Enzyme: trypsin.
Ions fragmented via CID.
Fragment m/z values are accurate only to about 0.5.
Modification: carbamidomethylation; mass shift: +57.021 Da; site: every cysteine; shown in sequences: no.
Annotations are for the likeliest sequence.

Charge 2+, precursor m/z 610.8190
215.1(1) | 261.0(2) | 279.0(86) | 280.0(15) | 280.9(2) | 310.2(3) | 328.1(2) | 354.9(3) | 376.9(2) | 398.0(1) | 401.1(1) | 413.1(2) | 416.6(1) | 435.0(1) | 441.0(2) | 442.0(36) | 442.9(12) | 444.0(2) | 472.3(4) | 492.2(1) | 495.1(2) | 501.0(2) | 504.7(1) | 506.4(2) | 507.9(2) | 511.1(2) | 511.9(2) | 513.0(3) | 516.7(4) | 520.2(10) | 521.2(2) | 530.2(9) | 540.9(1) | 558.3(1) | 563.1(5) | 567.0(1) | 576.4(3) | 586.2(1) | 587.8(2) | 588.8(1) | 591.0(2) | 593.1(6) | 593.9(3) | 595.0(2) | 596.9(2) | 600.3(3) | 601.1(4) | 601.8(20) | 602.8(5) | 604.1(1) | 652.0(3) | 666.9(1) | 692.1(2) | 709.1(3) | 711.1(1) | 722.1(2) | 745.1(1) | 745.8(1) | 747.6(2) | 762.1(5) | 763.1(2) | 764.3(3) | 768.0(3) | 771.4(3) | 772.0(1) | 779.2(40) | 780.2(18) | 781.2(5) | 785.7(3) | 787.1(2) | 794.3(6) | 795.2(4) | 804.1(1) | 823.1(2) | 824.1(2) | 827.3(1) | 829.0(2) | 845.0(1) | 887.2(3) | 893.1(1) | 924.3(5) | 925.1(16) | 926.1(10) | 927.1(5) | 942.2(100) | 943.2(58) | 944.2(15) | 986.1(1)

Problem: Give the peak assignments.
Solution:
279.0 → y(2) +PY
442.0 → y(3) +Y
709.1 → y(6) +GPI
823.1 → y(7) +N
779.2 → b(8)
942.2 → b(9) +Y
762.1 → b(8)-NH3
924.3 → b(9)-H2O
925.1 → b(9)-NH3
601.8 → parent-H2O++
442.9 → y(3) isotope
763.1 → b(8)-NH3 isotope
780.2 → b(8) isotope
926.1 → b(9)-NH3 isotope
943.2 → b(9) isotope

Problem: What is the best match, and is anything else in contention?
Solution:
  QIGVNGPIYPY | 90%

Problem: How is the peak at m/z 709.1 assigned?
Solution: m/z 709.1: y(6), the last 6 residues (GPIYPY), charge 1+.

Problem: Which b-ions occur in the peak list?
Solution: b8 and b9.

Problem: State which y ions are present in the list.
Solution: y2, y3, y6 and y7.